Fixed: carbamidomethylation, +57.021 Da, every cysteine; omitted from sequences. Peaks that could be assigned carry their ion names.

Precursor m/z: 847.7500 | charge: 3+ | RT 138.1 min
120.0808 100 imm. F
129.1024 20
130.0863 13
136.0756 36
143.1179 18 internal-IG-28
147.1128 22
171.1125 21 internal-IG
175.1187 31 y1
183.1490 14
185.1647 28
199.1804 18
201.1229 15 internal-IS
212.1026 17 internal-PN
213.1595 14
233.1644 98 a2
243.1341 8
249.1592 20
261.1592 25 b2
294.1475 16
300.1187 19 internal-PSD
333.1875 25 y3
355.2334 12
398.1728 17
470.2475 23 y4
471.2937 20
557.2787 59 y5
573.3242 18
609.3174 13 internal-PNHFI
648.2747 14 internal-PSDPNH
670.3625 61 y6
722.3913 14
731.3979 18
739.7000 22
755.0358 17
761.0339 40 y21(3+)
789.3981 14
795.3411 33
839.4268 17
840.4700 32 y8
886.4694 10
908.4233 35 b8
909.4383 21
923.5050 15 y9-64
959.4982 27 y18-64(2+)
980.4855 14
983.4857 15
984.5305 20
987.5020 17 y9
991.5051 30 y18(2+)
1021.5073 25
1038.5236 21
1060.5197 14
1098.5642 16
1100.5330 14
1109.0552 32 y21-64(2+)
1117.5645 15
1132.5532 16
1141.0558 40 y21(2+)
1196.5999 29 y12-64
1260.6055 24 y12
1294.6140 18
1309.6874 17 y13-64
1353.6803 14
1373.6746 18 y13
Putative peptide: FLPSDPNHFIIGTDM[Oxidation]GLISHGTR
Match confidence: 99%
PTMs: oxidation on M15; Mass error: -7.9 ppm; Matched intensity: 58%; Backbone bonds with an ion: 12 of 22; Protein: Cytoplasmic dynein 2 intermediate chain 1 (DYNC2I1, Q8WVS4); Location: 868-890; Organism: Homo sapiens; Order not shown by the fragments: F1-L2, P3-D5, P6-H8, F9-I10, G12-D14, G16-L17, G21-T22

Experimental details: The biological material was derived from Homo sapiens. Protease: trypsin. Fragmentation technique: HCD.